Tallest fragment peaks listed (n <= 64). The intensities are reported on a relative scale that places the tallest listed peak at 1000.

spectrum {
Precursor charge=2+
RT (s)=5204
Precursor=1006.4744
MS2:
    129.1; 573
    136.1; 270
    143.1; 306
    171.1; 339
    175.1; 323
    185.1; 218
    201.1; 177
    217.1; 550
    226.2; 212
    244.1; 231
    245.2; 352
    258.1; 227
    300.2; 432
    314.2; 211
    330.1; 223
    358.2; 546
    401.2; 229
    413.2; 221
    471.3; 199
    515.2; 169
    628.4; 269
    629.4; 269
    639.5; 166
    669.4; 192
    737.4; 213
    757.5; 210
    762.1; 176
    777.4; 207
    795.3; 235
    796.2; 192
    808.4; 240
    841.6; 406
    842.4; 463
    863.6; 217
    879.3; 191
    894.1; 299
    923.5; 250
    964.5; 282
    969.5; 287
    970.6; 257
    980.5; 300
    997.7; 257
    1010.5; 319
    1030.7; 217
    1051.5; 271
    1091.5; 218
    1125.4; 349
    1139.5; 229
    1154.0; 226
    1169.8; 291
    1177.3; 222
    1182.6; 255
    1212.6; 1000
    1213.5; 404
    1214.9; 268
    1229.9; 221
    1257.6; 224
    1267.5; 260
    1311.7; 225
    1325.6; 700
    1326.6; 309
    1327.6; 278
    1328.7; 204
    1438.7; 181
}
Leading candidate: SEIPFLISDSQGFSCPER
Estimated probability: 99%
Precursor error: -0.7 ppm; Intensity explained: 32%; Cleavages seen: 11 of 17; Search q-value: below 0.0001; From protein: Desmoglein-2 (Dsg2, O55111); Residues: 571-588; Protein's organism: Mus musculus; Measured neutral mass: 2010.934 Da; Residues the ladder does not order: S1-E2, P4-F5, G12-C15, P16-E17
Peak annotations:
1212.6: y11+
1325.6: y12+
217.1: b2+
1213.5: y11+ M+1
1125.4: y10+
175.1: y1+
1010.5: y9+
1326.6: y12+ M+1
997.7: precursor-H2O++
923.5: y8+
795.3: y7+
401.2: y3+
1257.6: b12-NH3+
330.1: b3+
777.4: y7-H2O+
669.4: b6-H2O+
1438.7: y13+

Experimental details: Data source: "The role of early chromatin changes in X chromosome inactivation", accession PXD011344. Species: Mus musculus. enzyme=trypsin. Acquired on Orbitrap Fusion with HCD. Fragment tolerance: 0.5 m/z.